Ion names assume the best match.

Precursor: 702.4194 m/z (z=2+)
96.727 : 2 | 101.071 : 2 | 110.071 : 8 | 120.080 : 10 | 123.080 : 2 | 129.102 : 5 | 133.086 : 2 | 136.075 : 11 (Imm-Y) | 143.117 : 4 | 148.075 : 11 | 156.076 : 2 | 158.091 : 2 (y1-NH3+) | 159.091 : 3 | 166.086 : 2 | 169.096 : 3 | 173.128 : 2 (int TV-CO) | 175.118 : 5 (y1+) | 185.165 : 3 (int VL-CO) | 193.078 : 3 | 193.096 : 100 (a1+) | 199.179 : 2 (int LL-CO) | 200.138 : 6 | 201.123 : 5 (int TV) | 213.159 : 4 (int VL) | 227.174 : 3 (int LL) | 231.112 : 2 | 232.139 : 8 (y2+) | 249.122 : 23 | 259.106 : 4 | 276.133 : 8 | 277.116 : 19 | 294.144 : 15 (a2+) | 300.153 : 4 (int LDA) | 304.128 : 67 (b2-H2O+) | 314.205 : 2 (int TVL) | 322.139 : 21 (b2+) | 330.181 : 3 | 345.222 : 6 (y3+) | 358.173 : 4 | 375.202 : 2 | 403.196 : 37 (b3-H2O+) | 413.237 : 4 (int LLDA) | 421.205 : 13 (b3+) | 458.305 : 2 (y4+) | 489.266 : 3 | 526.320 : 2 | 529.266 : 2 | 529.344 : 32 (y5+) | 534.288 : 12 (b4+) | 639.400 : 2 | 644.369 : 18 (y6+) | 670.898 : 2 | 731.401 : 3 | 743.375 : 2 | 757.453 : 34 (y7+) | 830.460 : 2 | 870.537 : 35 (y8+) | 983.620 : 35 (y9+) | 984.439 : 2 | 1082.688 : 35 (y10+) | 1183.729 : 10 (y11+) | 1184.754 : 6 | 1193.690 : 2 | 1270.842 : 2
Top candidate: (cam)-YTVLLLDALLGR
P(correct): 85%
Other candidates: something unlisted - 15%
Mods: carbamidomethylation on the N-terminus; Elemental formula: C65H110N16O18; Monoisotopic mass: 1402.8184 Da; Error: +4.2 ppm; Precursor neutral mass: 1402.824 Da; Residues whose order the peaks leave open: none

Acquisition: Sample details: genotype: wild type; material: lung. The enzyme used for digestion was trypsin. The experiment used HCD for fragmentation.